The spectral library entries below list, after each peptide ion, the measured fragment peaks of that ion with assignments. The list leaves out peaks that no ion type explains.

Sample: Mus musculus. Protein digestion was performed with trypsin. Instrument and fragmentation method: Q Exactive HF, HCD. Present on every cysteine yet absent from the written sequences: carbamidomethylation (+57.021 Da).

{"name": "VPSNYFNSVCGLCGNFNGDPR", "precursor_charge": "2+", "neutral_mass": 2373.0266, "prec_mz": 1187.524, "msms": [[136.075, 1, "immonium Y"], [169.133, 3, "a2"], [175.118, 7, "y1"], [197.128, 3, "b2"], [254.160, 2, "y2-H2O"], [255.144, 2, "y2-NH3"], [272.171, 100, "y2"], [281.124, 2, "internal-PSN-H2O"], [299.134, 4, "internal-PSN"], [398.203, 3, "b4"], [462.197, 5, "internal-PSNY"], [533.271, 4, "a5"], [558.262, 2, "y5"], [561.266, 3, "b5"], [609.264, 2, "internal-PSNYF"], [680.343, 1, "a6"], [705.330, 1, "y6"], [708.333, 1, "b6"], [723.310, 2, "internal-PSNYFN"], [822.374, 1, "b7"], [876.394, 3, "y8"], [891.397, 1, "b8-H2O"], [892.383, 2, "b8-NH3"], [1036.422, 4, "y9"], [1206.534, 3, "y11"], [1366.559, 5, "y12"], [1465.630, 2, "y13"], [1552.662, 2, "y14"], [1666.701, 2, "y15"], [1813.775, 2, "y16"]]}
Match confidence: confident, 99%

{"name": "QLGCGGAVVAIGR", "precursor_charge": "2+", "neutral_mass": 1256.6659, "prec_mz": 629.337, "msms": [[214.154, 74, "a2"], [224.138, 24, "b2-H2O"], [225.122, 21, "b2-NH3"], [232.139, 42, "y2"], [242.150, 25, "b2"], [299.171, 29, "b3"], [416.260, 45, "y4"], [515.331, 36, "y5"], [556.216, 23, "b6-NH3"], [614.394, 32, "y6"], [620.336, 93, "precursor-H2O²⁺"], [742.460, 23, "y8"], [799.474, 73, "y9"], [1016.529, 100, "y11"]]}
Match confidence: fairly confident, 90%

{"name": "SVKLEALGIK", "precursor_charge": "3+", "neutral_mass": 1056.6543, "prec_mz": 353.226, "msms": [[129.102, 100, "y1-H2O"], [130.086, 48, "y1-NH3"], [147.112, 72, "y1"], [159.112, 69, "y3²⁺"], [260.196, 14, "y2"], [317.217, 57, "y3"], [430.301, 20, "y4"], [442.265, 16, "internal-KLEA"], [557.329, 12, "b5"], [743.468, 19, "y7"]]}
Match confidence: confident, 99%

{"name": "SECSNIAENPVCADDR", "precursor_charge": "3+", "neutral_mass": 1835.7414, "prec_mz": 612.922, "msms": [[133.043, 31, "immonium C(cam)"], [169.133, 29, "internal-PV-CO"], [175.119, 72, "y1"], [189.087, 32, "a2"], [197.128, 15, "internal-PV"], [201.087, 13, "internal-AE"], [202.083, 10, "internal-SN"], [217.081, 26, "b2"], [290.145, 59, "y2"], [362.114, 10, "internal-CSN"], [377.110, 11, "b3"], [405.168, 11, "y3"], [416.684, 30, "y7²⁺"], [476.208, 24, "y4"], [578.188, 11, "b5"], [636.240, 100, "y5"], [691.273, 24, "b6"], [735.307, 22, "y6"], [832.360, 61, "y7"], [946.406, 12, "y8"]]}
Match confidence: confident, 99%

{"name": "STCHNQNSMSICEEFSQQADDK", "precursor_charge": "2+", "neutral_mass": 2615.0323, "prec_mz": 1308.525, "msms": [[262.139, 100, "y2"], [377.165, 51, "y3"], [448.204, 83, "y4"], [458.181, 34, "a4"], [486.174, 28, "b4"], [559.238, 32, "y5-NH3"], [576.260, 57, "y5"], [600.215, 53, "b5"], [704.322, 31, "y6"], [728.281, 64, "b6"], [791.351, 65, "y7"], [842.315, 52, "b7"], [938.425, 39, "y8"], [1060.380, 23, "b9"], [1067.449, 24, "y9"], [1147.415, 28, "b10"], [1242.492, 28, "b11-H2O"], [1260.500, 27, "b11"], [1261.493, 33, "b11 13C"], [1299.519, 23, "precursor-H2O²⁺"], [1299.997, 35, "precursor-NH3²⁺"], [1300.506, 69, "precursor-NH3²⁺ 13C"], [1356.526, 60, "y11"], [1469.610, 29, "y12"], [1556.627, 41, "y13"]]}
Match confidence: confident, 99%

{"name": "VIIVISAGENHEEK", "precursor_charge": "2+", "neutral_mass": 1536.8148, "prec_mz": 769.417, "msms": [[129.102, 17, "y1-H2O"], [147.112, 13, "y1"], [173.128, 12, "internal-IS-CO"], [185.164, 55, "a2"], [201.123, 15, "internal-IS"], [213.159, 100, "b2"], [300.191, 13, "internal-VIS"], [326.243, 64, "b3"], [397.316, 7, "a4"], [425.312, 29, "b4"], [656.299, 6, "y5"], [842.364, 16, "y7"], [913.398, 12, "y8"], [1000.432, 37, "y9"], [1113.515, 28, "y10"]]}
Match confidence: confident, 99%